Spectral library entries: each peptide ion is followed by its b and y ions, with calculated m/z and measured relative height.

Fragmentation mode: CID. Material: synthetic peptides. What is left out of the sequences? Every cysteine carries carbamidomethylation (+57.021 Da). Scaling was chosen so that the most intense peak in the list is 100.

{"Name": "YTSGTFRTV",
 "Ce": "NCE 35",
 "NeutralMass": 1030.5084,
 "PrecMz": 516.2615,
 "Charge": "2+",
 "productMz": [219.134,265.118,375.235,384.206,409.172,434.730,457.722,522.303,623.351,680.373,767.405,813.389,868.452,914.437],
 "I": [6.67,37.77,35.55,6.67,4.44,100.00,62.21,13.33,6.67,17.77,95.56,6.67,4.44,2.22],
 "label": ["y2","b2","y3","y7++","b4","y8++","b8++","y4","y5","y6","y7","b7","y8","b8"]}

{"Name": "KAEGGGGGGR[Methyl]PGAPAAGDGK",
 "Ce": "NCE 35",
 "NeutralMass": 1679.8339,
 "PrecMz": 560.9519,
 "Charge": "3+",
 "productMz": [200.139,204.134,319.161,329.182,376.183,386.203,420.714,443.225,447.220,518.257,533.773,591.305,615.310,617.818,619.815,648.326,653.337,676.837,681.847,739.361,741.358,743.368,767.871,776.877,840.421,841.427,938.480,1066.539],
 "I": [2.00,18.01,1.00,4.00,3.00,2.00,13.00,1.00,3.00,2.00,8.00,3.00,3.00,6.00,5.00,10.00,5.00,40.99,5.00,100.00,56.01,1.00,17.00,98.00,7.00,3.00,1.00,1.00],
 "label": ["b2","y2","y3","b3","y4","b4","y10++","b5","y5","y6","b13++","y14++","y7","b15++","y15++","y16++","b16++","y17++","b17++","b18++","y18++","y9","b19++","y19++","y10","b10","b11","b13"]}

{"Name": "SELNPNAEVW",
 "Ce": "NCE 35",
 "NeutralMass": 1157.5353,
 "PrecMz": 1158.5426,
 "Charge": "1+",
 "productMz": [655.305,715.341,726.342,829.384,855.384,942.468,954.453],
 "I": [2.00,36.01,12.00,10.00,29.00,3.00,100.00],
 "label": ["b6","y6","b7","y7","b8","y8","b9"]}

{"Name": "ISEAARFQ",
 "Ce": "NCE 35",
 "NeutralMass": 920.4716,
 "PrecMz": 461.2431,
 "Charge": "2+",
 "productMz": [147.076,201.123,261.145,294.145,314.674,330.166,361.185,388.208,401.203,404.701,450.246,472.240,521.283,592.320,628.341,721.363,775.410,808.395],
 "I": [7.00,40.99,6.00,27.00,3.00,11.00,18.01,14.00,26.00,20.00,42.99,6.00,52.00,60.99,25.00,100.00,21.00,40.99],
 "label": ["y1","b2","y4++","y2","b6++","b3","y6++","b7++","b4","y7++","y3","b5","y4","y5","b6","y6","b7","y7"]}

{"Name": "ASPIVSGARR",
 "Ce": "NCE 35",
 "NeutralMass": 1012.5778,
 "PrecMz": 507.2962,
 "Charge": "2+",
 "productMz": [159.076,175.119,256.129,273.659,323.193,331.220,369.213,379.735,402.257,420.240,428.262,459.279,468.282,471.778,546.311,555.314,612.335,645.379,683.372,758.463,839.473,855.516],
 "I": [1.00,24.00,3.00,2.00,8.00,2.00,10.00,2.00,2.00,58.01,100.00,11.00,12.00,22.00,26.00,2.00,1.00,15.00,1.00,3.00,30.00,3.00],
 "label": ["b2","y1","b3","y5++","y6++","y2","b4","y7++","y3","b9++","y8++","y4","b5","y9++","y5","b6","b7","y6","b8","y7","b9","y8"]}

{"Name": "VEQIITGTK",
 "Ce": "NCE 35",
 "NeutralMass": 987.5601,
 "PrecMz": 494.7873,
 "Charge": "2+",
 "productMz": [229.118,248.160,305.182,357.177,380.732,406.230,445.253,470.261,519.314,583.345,632.398,684.393,760.456,842.462,889.499],
 "I": [34.01,1.00,11.00,18.01,18.99,21.00,7.00,13.00,24.00,12.00,36.01,8.00,100.00,5.00,6.00],
 "label": ["b2","y2","y3","b3","y7++","y4","y8++","b4","y5","b5","y6","b6","y7","b8","y8"]}

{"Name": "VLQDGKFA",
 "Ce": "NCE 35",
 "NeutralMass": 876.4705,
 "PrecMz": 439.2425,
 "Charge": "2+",
 "productMz": [213.160,237.123,321.184,333.166,341.218,365.218,389.708,394.719,422.240,456.245,513.267,537.267,641.362,665.325,778.409,788.430],
 "I": [47.00,9.00,2.00,50.00,18.99,2.00,14.00,9.00,32.01,7.00,1.00,42.99,9.00,100.00,5.00,9.00],
 "label": ["b2","y2","b6++","y6++","b3","y3","y7++","b7++","y4","b4","b5","y5","b6","y6","y7","b7"]}

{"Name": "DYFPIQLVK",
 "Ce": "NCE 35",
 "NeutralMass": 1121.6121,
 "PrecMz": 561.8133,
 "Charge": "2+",
 "productMz": [279.098,349.234,359.265,422.768,426.166,487.324,600.408,697.461,844.529,877.445,976.514],
 "I": [34.01,4.00,1.00,29.00,33.01,2.00,1.00,100.00,64.99,2.00,9.00],
 "label": ["b2","y6++","y3","y7++","b3","y4","y5","y6","y7","b7","b8"]}

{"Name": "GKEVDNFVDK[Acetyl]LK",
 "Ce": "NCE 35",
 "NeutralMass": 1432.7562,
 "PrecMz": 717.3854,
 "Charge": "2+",
 "productMz": [260.197,315.166,322.156,396.237,414.235,430.302,445.224,453.258,502.738,510.772,529.262,545.329,560.306,587.791,624.827,643.305,644.398,688.875,790.373,791.466,889.441,905.509,1004.468,1020.536,1119.604,1174.574,1248.647,1287.658],
 "I": [5.00,11.00,1.00,5.00,13.00,35.01,2.00,1.00,3.00,2.00,52.98,27.00,2.00,5.00,4.00,4.00,24.00,25.00,6.00,16.00,11.00,100.00,39.99,49.00,37.01,10.00,36.01,18.01],
 "label": ["y2","b3","b6++","y6++","b4","y3","b8++","y7++","b9++","y8++","b5","y4","y9++","b10++","y10++","b6","y5","y11++","b7","y6","b8","y7","b9","y8","y9","b10","y10","b11"]}

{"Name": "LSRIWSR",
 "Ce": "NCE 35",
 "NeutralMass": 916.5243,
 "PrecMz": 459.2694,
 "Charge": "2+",
 "productMz": [175.119,201.123,262.151,328.698,357.224,359.211,372.214,402.727,448.230,470.309,561.314,656.388,717.415,743.420,804.448],
 "I": [52.00,10.00,21.00,1.00,46.00,16.00,12.00,41.99,64.01,11.00,100.00,39.99,2.00,60.01,6.00],
 "label": ["y1","b2","y2","b5++","b3","y5++","b6++","y6++","y3","b4","y4","b5","y5","b6","y6"]}

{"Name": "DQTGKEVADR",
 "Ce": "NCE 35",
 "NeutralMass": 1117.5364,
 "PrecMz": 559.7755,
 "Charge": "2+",
 "productMz": [175.119,244.093,290.146,345.140,359.198,361.183,387.709,402.162,415.206,438.233,460.251,502.262,589.294,659.299,717.389,774.410,829.405,875.458,944.432],
 "I": [9.09,13.64,1.52,7.57,1.52,13.64,3.03,1.52,3.03,60.60,30.30,100.00,31.81,7.57,7.57,43.95,3.03,54.54,25.76],
 "label": ["y1","b2","y2","b3","y6++","y3","y7++","b4","b8++","y8++","y4","y9++","y5","b6","y6","y7","b8","y8","b9"]}

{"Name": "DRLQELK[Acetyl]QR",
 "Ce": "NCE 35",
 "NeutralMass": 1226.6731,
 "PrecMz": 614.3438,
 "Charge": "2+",
 "productMz": [272.135,303.178,473.283,513.278,527.288,556.830,586.367,642.321,715.410,755.405,843.468,925.510,956.552,1053.569],
 "I": [2.00,2.00,4.00,2.00,2.00,100.00,15.00,9.00,6.00,4.00,6.00,7.00,9.00,6.00],
 "label": ["b2","y2","y3","b4","b8++","y8++","y4","b5","y5","b6","y6","b7","y7","b8"]}

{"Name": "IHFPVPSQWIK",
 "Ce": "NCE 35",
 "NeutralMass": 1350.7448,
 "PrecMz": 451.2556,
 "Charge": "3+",
 "productMz": [248.139,251.150,297.674,346.200,379.713,389.716,398.219,446.276,495.271,594.340,603.327,661.367,758.420],
 "I": [2.08,10.42,39.58,4.17,100.00,4.17,6.25,2.08,18.75,75.00,6.25,4.17,41.67],
 "label": ["b4++","b2","b5++","b6++","y6++","b7++","b3","y3","b4","b5","b10++","y5","y6"]}